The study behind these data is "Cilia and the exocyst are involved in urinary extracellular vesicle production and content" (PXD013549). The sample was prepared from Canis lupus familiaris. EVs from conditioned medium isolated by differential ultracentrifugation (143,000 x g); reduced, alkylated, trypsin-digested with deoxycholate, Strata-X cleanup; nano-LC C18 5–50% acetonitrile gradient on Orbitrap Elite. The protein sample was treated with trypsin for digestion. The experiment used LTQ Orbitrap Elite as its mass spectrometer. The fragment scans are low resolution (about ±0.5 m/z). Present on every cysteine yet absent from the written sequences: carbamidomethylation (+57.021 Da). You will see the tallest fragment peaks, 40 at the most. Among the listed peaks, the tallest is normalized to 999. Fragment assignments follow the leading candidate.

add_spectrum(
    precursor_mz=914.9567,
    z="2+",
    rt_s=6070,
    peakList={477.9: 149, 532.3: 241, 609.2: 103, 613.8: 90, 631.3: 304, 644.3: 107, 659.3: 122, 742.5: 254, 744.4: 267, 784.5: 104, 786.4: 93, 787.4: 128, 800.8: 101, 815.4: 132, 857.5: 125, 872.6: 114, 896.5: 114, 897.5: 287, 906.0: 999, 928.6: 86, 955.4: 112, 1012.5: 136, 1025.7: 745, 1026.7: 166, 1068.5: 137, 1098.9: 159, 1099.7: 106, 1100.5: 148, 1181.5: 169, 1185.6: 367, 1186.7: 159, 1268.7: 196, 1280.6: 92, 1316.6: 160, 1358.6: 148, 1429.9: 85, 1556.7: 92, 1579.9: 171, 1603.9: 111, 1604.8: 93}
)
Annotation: 906.0 parent-H2O 2+, 1025.7 y10, 1185.6 y11, 631.3 y6, 744.4 y7, 532.3 y5, 1579.9 b15-H2O, 1181.5 b11-NH3, 1026.7 y10 isotope, 1316.6 y12, 1186.7 y11 isotope, 1068.5 b10-NH3, 787.4 b7-NH3, 857.5 y8, 955.4 b9-NH3, 1603.9 y15, 644.3 b6, 786.4 b7-H2O, 1604.8 y15 isotope, 1280.6 b12-NH3, 928.6 y9
Proposed sequence: QPLSSMCPAIIVGQDGR (confident, 99%)
Molecular formula: C76H129N23O25S2; Monoisotopic mass: 1827.8971 Da; Precursor error: +0.9 ppm; Share of listed intensity explained: 65%; Bond coverage: 9 of 16; From protein: Glutathione hydrolase (GGT1, A0A8P0P4U8); Species: Canis lupus; Neutral mass: 1827.899 Da; Stretches of unproven order: Q1-P2, L3-S5, G13-R17